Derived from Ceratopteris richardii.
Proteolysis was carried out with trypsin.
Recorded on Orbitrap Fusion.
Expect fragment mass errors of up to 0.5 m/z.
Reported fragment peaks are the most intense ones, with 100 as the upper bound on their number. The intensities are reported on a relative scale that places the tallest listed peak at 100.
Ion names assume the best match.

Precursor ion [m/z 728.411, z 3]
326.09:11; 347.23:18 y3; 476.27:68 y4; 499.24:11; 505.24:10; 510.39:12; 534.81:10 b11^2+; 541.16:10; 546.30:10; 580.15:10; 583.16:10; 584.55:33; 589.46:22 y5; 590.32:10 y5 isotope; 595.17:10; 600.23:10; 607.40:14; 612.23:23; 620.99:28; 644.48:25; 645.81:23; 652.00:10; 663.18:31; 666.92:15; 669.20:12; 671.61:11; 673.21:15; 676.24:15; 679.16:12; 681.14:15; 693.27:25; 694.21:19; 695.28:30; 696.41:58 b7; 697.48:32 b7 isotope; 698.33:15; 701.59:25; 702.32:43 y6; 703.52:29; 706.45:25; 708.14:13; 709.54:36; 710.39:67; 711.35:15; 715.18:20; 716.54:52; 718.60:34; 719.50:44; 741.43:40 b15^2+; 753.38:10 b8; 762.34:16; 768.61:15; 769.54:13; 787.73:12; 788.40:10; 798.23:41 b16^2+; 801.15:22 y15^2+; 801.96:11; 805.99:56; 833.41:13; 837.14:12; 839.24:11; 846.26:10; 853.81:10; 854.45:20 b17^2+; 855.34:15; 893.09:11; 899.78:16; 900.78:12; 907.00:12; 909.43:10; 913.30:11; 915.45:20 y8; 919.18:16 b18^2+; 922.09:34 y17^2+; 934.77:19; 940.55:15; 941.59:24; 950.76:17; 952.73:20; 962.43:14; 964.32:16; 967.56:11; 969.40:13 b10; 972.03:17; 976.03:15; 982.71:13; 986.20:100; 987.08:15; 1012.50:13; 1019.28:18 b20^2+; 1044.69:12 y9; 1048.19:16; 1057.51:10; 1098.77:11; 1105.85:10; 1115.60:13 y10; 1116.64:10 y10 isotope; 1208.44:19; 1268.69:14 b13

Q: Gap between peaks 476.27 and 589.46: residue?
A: The gap amounts to 113.19; the matching residue is leucine or isoleucine (L/I) at residue mass 113.08.

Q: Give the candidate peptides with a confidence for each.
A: AAVVELLGSEVAENVLIELSK
ID confidence: confident
Alternative assignments: none found

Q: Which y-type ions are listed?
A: y3, y4, y5, y6, y8, y9, y10, y15 and y17.